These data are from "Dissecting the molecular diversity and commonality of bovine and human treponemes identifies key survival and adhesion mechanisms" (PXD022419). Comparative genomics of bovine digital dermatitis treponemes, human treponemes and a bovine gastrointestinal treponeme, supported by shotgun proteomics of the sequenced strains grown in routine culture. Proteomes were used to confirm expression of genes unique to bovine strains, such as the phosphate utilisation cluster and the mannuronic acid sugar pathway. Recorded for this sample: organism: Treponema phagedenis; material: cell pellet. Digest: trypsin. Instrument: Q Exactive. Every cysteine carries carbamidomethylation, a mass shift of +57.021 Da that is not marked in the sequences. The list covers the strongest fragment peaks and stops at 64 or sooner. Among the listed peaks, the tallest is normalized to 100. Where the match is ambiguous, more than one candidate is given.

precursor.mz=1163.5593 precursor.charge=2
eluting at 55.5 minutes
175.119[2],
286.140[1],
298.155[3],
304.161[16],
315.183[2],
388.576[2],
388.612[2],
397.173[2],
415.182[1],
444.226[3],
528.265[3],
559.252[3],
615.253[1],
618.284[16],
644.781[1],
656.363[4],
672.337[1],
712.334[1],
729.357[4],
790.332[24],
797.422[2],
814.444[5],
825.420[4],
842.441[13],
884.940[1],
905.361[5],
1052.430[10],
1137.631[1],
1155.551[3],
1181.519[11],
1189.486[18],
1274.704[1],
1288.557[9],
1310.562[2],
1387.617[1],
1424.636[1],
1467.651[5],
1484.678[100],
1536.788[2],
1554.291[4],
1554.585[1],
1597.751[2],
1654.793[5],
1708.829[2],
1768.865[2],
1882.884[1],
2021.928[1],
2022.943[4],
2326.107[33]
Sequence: WKEDLGIPVVHFDGDQADER
P(correct): 0.99
Alternative assignments: none
Theoretical neutral mass: 2325.1026 Da | Share of listed intensity explained: 88% | Cleavages seen: 15 of 19 | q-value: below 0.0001
Fragment ions:
mz,ion
1484.678,y13+
2326.107,parent+
790.332,y7+
1189.486,y10+
304.161,y2+
618.284,y5+
842.441,b7+
1052.430,y9+
1288.557,y11+
905.361,y8+
1654.793,y15+
814.444,a7+
1467.651,y13-NH3+
825.420,b7-NH3+
729.357,b6+
2022.943,b18+
298.155,b2-NH3+
559.252,b4+
444.226,b3+
315.183,b2+
1597.751,y14+
1536.788,b13+
175.119,y1+
1708.829,b15+
1387.617,y12+
1882.884,y17+
415.182,internal-EDLG
1137.631,b10+
286.140,internal-DLG
1274.704,b11+
672.337,b5+
644.781,y11++
712.334,b6-NH3+